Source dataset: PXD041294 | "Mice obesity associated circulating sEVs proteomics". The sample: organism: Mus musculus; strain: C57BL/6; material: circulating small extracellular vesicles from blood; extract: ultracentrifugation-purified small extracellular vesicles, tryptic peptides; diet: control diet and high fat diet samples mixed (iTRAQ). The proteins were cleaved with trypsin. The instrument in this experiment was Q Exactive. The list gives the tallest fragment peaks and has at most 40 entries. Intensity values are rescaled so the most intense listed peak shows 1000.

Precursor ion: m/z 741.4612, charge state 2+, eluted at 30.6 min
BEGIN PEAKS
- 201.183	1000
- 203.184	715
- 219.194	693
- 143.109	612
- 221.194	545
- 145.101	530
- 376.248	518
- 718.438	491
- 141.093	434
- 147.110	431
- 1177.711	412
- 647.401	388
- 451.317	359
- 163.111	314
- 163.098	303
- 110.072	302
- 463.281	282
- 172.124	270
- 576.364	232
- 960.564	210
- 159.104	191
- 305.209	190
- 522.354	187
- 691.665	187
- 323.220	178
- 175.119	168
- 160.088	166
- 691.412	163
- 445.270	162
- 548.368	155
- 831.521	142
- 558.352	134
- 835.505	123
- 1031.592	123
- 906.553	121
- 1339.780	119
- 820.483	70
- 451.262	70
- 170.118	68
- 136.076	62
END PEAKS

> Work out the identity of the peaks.
* 451.317 = y1
* 522.354 = y2
* 906.553 = y6
* 376.248 = b1
* 463.281 = b2
* 576.364 = b3
* 647.401 = b4
* 718.438 = b5
* 831.521 = b6
* 960.564 = b7
* 1031.592 = b8
* 445.270 = b2-H2O
* 558.352 = b3-H2O
* 548.368 = a3
* 305.209 = intact tag

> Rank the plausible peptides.
- (itraq8)-ASIAALEAK(itraq8) (99%)